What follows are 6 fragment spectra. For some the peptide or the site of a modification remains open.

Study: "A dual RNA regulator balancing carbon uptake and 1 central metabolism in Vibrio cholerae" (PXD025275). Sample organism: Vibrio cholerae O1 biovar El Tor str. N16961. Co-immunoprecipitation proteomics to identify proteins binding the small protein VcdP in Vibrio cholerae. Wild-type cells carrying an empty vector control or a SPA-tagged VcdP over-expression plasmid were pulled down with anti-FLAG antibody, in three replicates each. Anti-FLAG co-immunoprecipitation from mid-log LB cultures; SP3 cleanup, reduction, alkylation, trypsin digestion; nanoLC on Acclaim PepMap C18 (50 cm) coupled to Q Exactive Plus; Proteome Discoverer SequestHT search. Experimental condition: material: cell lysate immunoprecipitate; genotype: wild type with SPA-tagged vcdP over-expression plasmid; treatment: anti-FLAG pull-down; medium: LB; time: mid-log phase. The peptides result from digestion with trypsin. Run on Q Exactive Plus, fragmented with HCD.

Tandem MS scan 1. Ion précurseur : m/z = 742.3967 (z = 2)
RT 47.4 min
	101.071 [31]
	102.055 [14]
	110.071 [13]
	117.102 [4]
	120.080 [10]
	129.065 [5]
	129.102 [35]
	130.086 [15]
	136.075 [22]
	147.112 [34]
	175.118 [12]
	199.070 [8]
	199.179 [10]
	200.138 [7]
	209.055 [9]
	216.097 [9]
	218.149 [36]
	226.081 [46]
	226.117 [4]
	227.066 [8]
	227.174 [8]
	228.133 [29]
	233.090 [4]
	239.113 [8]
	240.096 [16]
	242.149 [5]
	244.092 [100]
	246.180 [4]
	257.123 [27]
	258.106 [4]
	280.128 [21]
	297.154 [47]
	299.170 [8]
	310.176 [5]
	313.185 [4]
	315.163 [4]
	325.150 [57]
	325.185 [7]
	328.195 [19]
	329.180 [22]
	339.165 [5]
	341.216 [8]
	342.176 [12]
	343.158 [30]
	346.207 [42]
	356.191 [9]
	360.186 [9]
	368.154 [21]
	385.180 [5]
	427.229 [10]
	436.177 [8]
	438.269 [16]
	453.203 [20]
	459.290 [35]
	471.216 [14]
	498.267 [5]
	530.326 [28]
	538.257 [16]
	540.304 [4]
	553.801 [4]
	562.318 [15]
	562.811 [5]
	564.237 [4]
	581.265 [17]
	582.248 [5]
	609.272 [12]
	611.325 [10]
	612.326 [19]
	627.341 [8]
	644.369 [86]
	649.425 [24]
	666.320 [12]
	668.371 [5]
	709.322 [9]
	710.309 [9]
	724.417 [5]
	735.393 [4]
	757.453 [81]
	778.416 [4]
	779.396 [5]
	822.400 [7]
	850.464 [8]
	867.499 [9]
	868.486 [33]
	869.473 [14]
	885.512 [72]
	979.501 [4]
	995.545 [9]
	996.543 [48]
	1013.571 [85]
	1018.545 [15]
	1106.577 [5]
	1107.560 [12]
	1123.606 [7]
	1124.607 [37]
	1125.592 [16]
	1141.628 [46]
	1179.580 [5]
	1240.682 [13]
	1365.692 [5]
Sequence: ENVQQQINALQAK, probability 99%
Modifications: none
Theoretical neutral mass: 1482.7791 Da
Protein: Hemin ABC transporter, periplasmic hemin-binding protein HutB (VC_A0913, Q9KL36)
Organism: Vibrio cholerae
Precursor neutral mass: 1482.779 Da
Fragment matches: {"101.07": "imm Q", "102.06": "a1", "129.10": "y1-H2O", "130.09": "y1-NH3", "147.11": "y1", "200.14": "y2-H2O", "216.10": "a2", "218.15": "y2", "226.08": "b2-H2O", "227.07": "b2-NH3", "228.13": "int. VQ", "242.15": "int. QI", "244.09": "b2", "257.12": "int. QQ", "299.17": "int. INA", "313.19": "int. ALQ", "315.16": "a3", "325.15": "b3-H2O", "328.20": "y3-H2O", "329.18": "y3-NH3", "342.18": "int. NVQ", "343.16": "b3", "346.21": "y3", "356.19": "int. VQQ", "385.18": "int. QQQ", "427.23": "int. QINA", "453.20": "b4-H2O", "459.29": "y4", "471.22": "b4", "498.27": "int. QQQI", "530.33": "y5", "581.27": "b5-H2O", "582.25": "b5-NH3", "627.34": "y6-NH3", "644.37": "y6", "709.32": "b6-H2O", "710.31": "b6-NH3", "757.45": "y7", "822.40": "b7-H2O", "868.49": "y8-NH3", "885.51": "y8", "996.54": "y9-NH3", "1013.57": "y9", "1124.61": "y10-NH3", "1141.63": "y10"}

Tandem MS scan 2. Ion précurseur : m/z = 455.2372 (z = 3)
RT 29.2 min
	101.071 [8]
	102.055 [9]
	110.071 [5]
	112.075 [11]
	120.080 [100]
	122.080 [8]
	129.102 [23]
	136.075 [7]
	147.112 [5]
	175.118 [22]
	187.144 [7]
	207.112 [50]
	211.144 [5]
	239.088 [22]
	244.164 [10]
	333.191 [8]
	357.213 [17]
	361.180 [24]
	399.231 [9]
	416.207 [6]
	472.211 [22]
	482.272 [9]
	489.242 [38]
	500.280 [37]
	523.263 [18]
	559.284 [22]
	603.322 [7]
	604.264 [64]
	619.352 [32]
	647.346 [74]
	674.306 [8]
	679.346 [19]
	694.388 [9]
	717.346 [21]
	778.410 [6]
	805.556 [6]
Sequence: RLETFLDQGER, probability 99%
Modifications: none
Theoretical neutral mass: 1362.6892 Da
Protein: Acetyl-coenzyme A carboxylase carboxyl transferase subunit beta (accD, Q9KTA3)
Organism: Vibrio cholerae
Precursor neutral mass: 1362.690 Da
Fragment matches: {"101.07": "imm Q", "102.06": "imm E", "120.08": "imm F", "175.12": "y1", "361.18": "y3", "399.23": "b3", "472.21": "y4-NH3", "482.27": "b4-H2O", "489.24": "y4", "500.28": "b4", "604.26": "y5", "619.35": "a5", "647.35": "b5", "717.35": "y6"}

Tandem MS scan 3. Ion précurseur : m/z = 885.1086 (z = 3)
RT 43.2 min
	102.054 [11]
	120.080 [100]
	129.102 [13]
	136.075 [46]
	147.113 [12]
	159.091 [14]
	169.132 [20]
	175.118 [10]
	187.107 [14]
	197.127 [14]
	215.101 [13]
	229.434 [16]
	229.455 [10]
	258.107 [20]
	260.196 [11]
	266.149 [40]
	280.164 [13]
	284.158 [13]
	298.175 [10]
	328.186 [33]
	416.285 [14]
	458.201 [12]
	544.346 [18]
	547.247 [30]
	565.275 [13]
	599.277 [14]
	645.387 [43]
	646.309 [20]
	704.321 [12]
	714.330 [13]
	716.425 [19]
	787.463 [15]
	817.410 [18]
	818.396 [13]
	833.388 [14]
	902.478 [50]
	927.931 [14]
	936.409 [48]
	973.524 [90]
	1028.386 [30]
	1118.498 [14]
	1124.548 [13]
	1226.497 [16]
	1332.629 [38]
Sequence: EGAFAAVADLGDFETSVADAATGAGVIK, probability 90%
Modifications: none
Theoretical neutral mass: 2652.2919 Da
Protein: Toxin coregulated pilin (tcpA, Q60153)
Organism: Vibrio cholerae
Precursor neutral mass: 2652.304 Da
Fragment matches: {"102.05": "a1", "120.08": "imm F", "129.10": "y1-H2O", "147.11": "y1", "187.11": "int. SV", "258.11": "b3", "260.20": "y2", "416.29": "y4", "458.20": "b5-H2O", "544.35": "y6", "547.25": "b6", "645.39": "y7", "646.31": "b7", "716.43": "y8", "787.46": "y9", "817.41": "y17-H2O++", "902.48": "y10", "973.52": "y11"}

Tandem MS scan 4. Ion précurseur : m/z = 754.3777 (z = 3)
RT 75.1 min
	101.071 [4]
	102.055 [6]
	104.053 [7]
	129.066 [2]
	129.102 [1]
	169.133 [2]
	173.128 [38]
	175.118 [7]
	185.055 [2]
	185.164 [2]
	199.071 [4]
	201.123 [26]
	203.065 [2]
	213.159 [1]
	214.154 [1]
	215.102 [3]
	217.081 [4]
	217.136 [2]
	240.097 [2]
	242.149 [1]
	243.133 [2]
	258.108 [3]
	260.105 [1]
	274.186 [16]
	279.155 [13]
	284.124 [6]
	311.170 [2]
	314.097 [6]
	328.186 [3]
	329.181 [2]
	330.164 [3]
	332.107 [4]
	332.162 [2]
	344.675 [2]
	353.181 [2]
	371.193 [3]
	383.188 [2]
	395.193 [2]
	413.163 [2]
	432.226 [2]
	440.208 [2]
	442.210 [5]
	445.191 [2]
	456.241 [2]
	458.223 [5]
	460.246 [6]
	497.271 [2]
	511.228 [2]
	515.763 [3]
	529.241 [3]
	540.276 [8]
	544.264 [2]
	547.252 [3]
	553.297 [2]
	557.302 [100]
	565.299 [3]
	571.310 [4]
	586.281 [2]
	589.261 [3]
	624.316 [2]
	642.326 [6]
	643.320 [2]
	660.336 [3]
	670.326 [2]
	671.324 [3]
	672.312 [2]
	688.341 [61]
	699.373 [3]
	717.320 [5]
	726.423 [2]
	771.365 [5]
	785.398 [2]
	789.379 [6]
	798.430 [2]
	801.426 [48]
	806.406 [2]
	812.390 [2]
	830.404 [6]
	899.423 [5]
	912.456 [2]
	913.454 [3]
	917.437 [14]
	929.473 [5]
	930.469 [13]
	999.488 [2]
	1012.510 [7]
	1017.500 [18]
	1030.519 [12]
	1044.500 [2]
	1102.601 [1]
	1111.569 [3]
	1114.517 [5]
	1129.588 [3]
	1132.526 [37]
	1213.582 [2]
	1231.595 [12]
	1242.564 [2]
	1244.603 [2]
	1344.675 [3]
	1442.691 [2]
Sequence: TVMGASLEQLVDSEIMPGEVR, probability 99%
Modifications: none
Theoretical neutral mass: 2260.1079 Da
Protein: Na(+)-translocating NADH-quinone reductase subunit A (nqrA, Q9KPS1)
Organism: Vibrio cholerae
Precursor neutral mass: 2260.111 Da
Fragment matches: {"101.07": "imm Q", "102.06": "imm E", "104.05": "imm M", "129.07": "int. GA", "173.13": "a2", "175.12": "y1", "185.06": "int. DS-H2O", "185.16": "int. LV-CO", "199.07": "int. SE-H2O", "201.12": "b2", "203.07": "int. DS", "213.16": "int. LV", "214.15": "int. QL-CO", "215.10": "int. VD", "217.08": "int. SE", "240.10": "int. EQ-H2O", "242.15": "int. QL", "243.13": "int. LE", "258.11": "int. EQ", "260.11": "int. MGA", "274.19": "y2", "279.16": "y5++", "284.12": "int. PGE", "314.10": "int. DSE-H2O", "328.19": "int. LVD", "329.18": "int. GASL", "330.16": "int. SLE", "332.11": "int. DSE", "332.16": "b3", "344.68": "y6++", "353.18": "int. LEQ-H2O", "371.19": "int. LEQ", "383.19": "int. PGEV", "442.21": "b5-H2O", "445.19": "int. DSEI", "456.24": "int. QLVD", "458.22": "int. SLEQ", "460.25": "y4", "529.24": "b6-H2O", "540.28": "y5-NH3", "547.25": "b6", "557.30": "y5", "642.33": "b7-H2O", "660.34": "b7", "670.33": "y6-H2O", "688.34": "y6", "771.37": "b8-H2O", "789.38": "b8", "801.43": "y7", "899.42": "b9-H2O", "912.46": "y8-H2O", "917.44": "b9", "930.47": "y8", "999.49": "y9-H2O", "1012.51": "b10-H2O", "1017.50": "y9", "1030.52": "b10", "1111.57": "b11-H2O", "1114.52": "y10-H2O", "1129.59": "b11", "1132.53": "y10", "1213.58": "y11-H2O", "1231.60": "y11", "1244.60": "b12", "1344.68": "y12"}

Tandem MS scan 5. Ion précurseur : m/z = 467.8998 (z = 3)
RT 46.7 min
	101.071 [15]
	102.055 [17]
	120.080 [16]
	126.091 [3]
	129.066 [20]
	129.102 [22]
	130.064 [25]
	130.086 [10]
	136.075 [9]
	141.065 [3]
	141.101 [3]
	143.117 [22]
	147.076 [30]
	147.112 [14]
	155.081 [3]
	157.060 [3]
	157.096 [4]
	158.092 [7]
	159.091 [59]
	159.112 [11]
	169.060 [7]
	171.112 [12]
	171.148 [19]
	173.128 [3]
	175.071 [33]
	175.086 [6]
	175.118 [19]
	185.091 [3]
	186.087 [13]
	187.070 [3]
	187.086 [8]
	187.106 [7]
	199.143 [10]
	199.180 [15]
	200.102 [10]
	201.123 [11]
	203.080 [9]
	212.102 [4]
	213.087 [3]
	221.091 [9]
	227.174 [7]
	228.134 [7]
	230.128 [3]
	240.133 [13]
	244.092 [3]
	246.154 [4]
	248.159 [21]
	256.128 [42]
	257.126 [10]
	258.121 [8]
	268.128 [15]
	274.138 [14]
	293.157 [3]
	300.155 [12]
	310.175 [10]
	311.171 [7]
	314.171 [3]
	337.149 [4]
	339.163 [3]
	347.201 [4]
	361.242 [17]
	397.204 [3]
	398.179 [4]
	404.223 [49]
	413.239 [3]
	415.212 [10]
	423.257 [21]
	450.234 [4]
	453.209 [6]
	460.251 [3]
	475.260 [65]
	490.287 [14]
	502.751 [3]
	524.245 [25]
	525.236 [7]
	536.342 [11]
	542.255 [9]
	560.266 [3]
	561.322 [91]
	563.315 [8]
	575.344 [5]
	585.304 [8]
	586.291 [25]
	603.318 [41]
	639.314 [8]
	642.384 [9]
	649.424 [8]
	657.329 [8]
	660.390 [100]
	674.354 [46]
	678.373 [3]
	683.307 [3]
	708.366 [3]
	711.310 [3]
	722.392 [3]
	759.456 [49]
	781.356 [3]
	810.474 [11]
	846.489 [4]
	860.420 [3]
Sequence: EGVANAWAQAGTAR, probability 99%
Modifications: none
Theoretical neutral mass: 1400.6797 Da
Protein: Large ribosomal subunit protein uL6 (rplF, Q9KNZ9)
Organism: Vibrio cholerae
Precursor neutral mass: 1400.678 Da
Fragment matches: {"101.07": "imm Q", "102.06": "a1", "158.09": "y1-NH3", "159.09": "imm W", "169.06": "b2-H2O", "175.12": "y1", "187.07": "b2", "228.13": "int. GVA", "246.15": "y2", "268.13": "b3-H2O", "293.16": "y6-H2O++", "339.16": "b4-H2O", "347.20": "y3", "404.22": "y4", "453.21": "b5-H2O", "475.26": "y5", "524.25": "b6-H2O", "542.26": "b6", "585.30": "y6-H2O", "586.29": "y6-NH3", "603.32": "y6", "657.33": "y7-NH3", "674.35": "y7", "711.31": "b7-NH3", "781.36": "b8-H2O"}

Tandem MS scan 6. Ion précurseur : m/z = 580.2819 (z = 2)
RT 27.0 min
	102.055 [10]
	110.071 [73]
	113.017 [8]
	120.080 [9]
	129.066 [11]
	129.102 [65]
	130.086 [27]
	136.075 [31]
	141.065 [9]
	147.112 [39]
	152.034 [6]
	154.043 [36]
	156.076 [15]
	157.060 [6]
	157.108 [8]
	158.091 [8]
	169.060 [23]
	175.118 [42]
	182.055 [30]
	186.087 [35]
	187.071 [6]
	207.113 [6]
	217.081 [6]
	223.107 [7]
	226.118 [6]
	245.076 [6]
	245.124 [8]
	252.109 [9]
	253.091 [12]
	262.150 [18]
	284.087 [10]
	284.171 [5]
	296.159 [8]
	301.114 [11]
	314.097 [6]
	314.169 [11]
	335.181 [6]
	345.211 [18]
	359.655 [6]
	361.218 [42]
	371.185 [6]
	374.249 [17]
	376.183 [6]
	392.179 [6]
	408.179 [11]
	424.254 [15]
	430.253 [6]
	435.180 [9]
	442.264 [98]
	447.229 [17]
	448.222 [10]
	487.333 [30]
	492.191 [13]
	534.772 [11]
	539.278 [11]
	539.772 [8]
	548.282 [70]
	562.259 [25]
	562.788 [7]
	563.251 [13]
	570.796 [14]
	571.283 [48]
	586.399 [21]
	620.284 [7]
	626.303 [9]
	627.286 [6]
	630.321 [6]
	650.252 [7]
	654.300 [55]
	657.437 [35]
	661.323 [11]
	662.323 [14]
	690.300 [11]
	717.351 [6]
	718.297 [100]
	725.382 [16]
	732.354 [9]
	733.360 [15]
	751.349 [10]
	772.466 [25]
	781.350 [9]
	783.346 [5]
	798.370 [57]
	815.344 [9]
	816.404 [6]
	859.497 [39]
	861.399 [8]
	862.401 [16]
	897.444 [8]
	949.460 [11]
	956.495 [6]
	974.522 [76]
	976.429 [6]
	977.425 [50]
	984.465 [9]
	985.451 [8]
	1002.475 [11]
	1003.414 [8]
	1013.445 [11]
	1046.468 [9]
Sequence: M[Oxidation]MRPGEPPTK, probability 45%; MM[Oxidation]RPGEPPTK, probability 45%
Positional isomers that this scan does not fully resolve.
Protein: DNA-directed RNA polymerase subunit beta (rpoB, Q9KV30)
Organism: Vibrio cholerae
Precursor neutral mass: 1158.549 Da
Fragment matches (top candidate): {"102.06": "imm E", "129.10": "y1-H2O", "130.09": "y1-NH3", "147.11": "y1", "296.16": "int. PPT", "345.21": "y3", "359.66": "b6++", "371.19": "b3-CH4SO", "408.18": "b7++", "424.25": "y4-H2O", "435.18": "b3", "442.26": "y4", "548.28": "prec-CH4SO++", "571.28": "prec-H2O++", "654.30": "b6-CH4SO", "690.30": "a6", "718.30": "b6", "725.38": "y7", "751.35": "b7-CH4SO", "815.34": "b7", "985.45": "a9", "1013.45": "b9"}